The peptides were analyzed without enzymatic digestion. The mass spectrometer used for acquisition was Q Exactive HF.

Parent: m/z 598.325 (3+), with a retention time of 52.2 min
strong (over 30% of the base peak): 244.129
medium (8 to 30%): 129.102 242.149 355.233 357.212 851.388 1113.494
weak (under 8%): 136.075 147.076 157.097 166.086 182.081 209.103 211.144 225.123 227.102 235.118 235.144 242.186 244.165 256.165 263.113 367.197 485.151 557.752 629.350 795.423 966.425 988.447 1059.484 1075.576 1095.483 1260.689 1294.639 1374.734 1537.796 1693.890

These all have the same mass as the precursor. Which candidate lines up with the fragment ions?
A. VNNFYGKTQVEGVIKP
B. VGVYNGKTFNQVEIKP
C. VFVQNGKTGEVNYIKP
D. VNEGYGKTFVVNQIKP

VGVYNGKTFNQVEIKP, choice B. Matching the b and y ions to the spectrum gives 2 for A, 9 for B, 2 for C and 2 for D.

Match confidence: almost certain
What each peak is: 357.212 y6 2+ | 129.102 a2 | 136.075 Y immonium | 1537.796 y13 | 1693.890 y15 | 244.165 y2 | 1374.734 y12 | 256.165 b3 | 157.097 b2 | 1075.576 y9 | 1260.689 y11